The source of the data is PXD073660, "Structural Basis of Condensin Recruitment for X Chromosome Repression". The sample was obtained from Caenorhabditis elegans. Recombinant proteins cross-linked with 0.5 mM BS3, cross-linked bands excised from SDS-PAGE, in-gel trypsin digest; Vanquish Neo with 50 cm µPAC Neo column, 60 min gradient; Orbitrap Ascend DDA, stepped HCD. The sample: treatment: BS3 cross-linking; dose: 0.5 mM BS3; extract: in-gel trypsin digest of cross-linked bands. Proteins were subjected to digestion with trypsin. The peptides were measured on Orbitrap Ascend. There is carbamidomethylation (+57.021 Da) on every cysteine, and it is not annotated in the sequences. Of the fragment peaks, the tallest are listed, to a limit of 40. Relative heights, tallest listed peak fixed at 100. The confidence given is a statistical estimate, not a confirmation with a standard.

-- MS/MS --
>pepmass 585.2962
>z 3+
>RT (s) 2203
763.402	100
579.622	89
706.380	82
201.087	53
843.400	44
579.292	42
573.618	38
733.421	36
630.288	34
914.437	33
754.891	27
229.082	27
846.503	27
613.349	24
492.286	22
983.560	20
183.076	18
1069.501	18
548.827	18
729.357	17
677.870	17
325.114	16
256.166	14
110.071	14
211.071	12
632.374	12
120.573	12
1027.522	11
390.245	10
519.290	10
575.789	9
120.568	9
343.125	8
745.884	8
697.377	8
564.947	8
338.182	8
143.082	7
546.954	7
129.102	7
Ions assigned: imm H = 110.07, y1-H2O = 129.10, a2 = 201.09, b2-H2O = 211.07, b2 = 229.08, b3-H2O = 325.11, b3 = 343.13, y3 = 390.25, y8++ = 492.29, y4 = 519.29, y9++ = 548.83, prec-H2O+++ = 579.29, prec-NH3+++ = 579.62, y10++ = 613.35, y5 = 632.37, y11++ = 677.87, y12-H2O++ = 697.38, y12++ = 706.38, y6 = 733.42, y13-NH3++ = 754.89, y13++ = 763.40, y7 = 846.50, y8 = 983.56
Peptide: (+26.02)-DSNGEEIHLTLESRK
How sure: strong
Theoretical neutral mass: 1752.8642 Da; Error: +1.4 ppm; Bonds covered: 11 of 14; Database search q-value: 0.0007; Organism: Caenorhabditis elegans